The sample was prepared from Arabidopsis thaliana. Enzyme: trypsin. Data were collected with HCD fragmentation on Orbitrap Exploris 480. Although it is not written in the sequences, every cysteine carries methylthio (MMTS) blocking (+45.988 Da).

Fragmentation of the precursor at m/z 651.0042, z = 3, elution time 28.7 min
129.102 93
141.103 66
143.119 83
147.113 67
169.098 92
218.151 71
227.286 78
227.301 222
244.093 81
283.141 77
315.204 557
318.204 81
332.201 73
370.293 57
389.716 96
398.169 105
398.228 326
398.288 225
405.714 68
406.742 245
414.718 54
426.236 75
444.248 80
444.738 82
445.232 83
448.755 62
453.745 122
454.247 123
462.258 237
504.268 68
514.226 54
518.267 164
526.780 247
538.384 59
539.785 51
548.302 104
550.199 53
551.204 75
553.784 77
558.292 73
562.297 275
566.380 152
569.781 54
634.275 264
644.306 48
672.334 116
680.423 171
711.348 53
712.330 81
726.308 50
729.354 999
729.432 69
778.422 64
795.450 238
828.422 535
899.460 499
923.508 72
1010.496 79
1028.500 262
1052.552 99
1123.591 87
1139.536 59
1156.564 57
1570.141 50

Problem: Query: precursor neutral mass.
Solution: Result 1949.991 Da; calc: (m/z − 1.00728) × 3.

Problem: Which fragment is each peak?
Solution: {"729.35": "y7+", "315.20": "y3+", "828.42": "y8+", "899.46": "y9+", "398.23": "b7++", "562.30": "b10++", "1028.50": "y10+", "526.78": "b9++", "795.45": "b7+", "462.26": "b8++", "398.29": "b3+", "680.42": "b6+", "518.27": "b9-NH3++", "566.38": "b5+", "454.25": "b8-NH3++ isotope", "453.75": "b8-NH3++", "672.33": "y6+", "398.17": "int PAND", "1052.55": "b9+", "389.72": "b7-NH3++", "129.10": "y1-H2O+", "169.10": "int PA", "1123.59": "b10+", "712.33": "y7-NH3+", "244.09": "int DQ", "444.25": "y4+", "1010.50": "y10-H2O+", "283.14": "int PAN", "553.78": "b10-NH3++", "426.24": "y4-H2O+", "558.29": "y5+", "332.20": "b6-NH3++", "923.51": "b8+", "218.15": "y2+", "405.71": "y8-H2O++", "147.11": "y1+", "141.10": "int PA-CO", "778.42": "b7-NH3+", "538.38": "a5+", "1139.54": "y11-NH3+", "370.29": "a3+", "1156.56": "y11+", "569.78": "y11-H2O++", "414.72": "y8++", "711.35": "y7-H2O+"}

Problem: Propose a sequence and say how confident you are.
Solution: RKLPANDQEAVGNNEPAK (prob. 99%)

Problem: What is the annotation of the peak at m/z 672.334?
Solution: At m/z 672.334 the ion is y6+, which denotes the last 6 residues (NNEPAK), charge 1+.

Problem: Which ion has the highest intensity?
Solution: For m/z 729.354, the assignment is y7+: the last 7 residues (GNNEPAK), charge 1+.

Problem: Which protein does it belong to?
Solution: SAP domain-containing protein (C24_LOCUS20727, A0A5S9Y107), residues 379 to 396 (other genes whose proteins hold it: 3).

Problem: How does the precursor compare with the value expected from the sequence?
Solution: Error in ppm: -0.6 (calculated m/z 651.0046).